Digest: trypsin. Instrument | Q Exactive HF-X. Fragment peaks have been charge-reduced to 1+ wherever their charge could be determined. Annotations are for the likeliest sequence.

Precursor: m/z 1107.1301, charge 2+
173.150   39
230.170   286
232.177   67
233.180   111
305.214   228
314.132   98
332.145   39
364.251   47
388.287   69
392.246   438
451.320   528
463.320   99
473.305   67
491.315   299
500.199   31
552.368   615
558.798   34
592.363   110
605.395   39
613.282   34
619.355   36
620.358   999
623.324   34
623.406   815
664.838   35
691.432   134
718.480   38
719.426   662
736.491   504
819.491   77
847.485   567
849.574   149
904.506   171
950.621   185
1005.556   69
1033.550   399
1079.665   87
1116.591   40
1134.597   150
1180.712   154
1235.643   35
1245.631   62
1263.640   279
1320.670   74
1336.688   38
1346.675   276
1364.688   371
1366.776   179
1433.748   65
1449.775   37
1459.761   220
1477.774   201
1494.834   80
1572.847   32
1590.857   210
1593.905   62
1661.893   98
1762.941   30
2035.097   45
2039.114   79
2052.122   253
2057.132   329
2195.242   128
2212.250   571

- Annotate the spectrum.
  305.214 [whole tag]; 332.145 [int. TET]; 364.251 [a1]; 392.246 [b1]; 451.320 [y1]; 463.320 [a2]; 473.305 [b2-H2O]; 491.315 [b2]; 552.368 [y2]; 592.363 [a3]; 605.395 [y3-H2O]; 620.358 [b3]; 623.406 [y3]; 691.432 [a4]; 718.480 [y4-H2O]; 719.426 [b4]; 736.491 [y4]; 819.491 [a5]; 847.485 [b5]; 849.574 [y5]; 904.506 [b6]; 950.621 [y6]; 1005.556 [a7]; 1033.550 [b7]; 1079.665 [y7]; 1116.591 [b8-H2O]; 1134.597 [b8]; 1180.712 [y8]; 1235.643 [a9]; 1245.631 [b9-H2O]; 1263.640 [b9]; 1336.688 [a10]; 1346.675 [b10-H2O]; 1364.688 [b10]; 1366.776 [y10]; 1449.775 [a11]; 1459.761 [b11-H2O]; 1477.774 [b11]; 1494.834 [y11]; 1572.847 [b12-H2O]; 1590.857 [b12]; 1593.905 [y12]; 1661.893 [b13]; 1762.941 [b14]

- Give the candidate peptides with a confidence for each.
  {"(tmtpro)-SVEVQGETETIIATK(tmtpro)": "99%"}

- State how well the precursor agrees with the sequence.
  The computed m/z is 1107.1297; the error is therefore +0.4 ppm.

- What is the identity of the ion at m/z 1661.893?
  m/z 1661.893 is b13: the first 13 residues (SVEVQGETETIIA), charge 1+.

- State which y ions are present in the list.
  y1, y2, y3, y4, y5, y6, y7, y8, y10, y11 and y12.

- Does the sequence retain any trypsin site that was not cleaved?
  Missed cleavages: none.